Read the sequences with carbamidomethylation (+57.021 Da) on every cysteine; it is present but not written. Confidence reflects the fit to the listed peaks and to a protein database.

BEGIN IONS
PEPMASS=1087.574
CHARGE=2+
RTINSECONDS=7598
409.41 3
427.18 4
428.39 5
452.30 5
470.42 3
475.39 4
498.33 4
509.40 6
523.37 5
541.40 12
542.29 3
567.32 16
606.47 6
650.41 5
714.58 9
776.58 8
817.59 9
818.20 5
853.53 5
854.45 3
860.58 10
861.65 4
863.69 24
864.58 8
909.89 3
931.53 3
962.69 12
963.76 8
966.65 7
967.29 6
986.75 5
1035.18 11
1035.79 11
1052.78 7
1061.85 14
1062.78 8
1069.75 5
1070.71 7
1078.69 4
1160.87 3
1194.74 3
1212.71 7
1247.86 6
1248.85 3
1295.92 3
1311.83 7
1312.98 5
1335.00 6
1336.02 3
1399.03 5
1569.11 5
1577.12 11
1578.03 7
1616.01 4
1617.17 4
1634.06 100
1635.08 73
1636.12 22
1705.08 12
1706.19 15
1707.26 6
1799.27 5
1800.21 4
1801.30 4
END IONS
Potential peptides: not identified
Neutral mass: 2173.133 Da

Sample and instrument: The analysed material came from Homo sapiens. Experimental condition: material: carotid atherosclerotic plaque tissue; clinical group: carotid atherosclerosis; method: SDS-PAGE in-gel tryptic digest, label-free LC-MS/MS; fraction: gel band 1. The protease here was trypsin. Spectra were acquired by CID fragmentation. Fragments were measured at unit resolution, so match them within 0.5 m/z.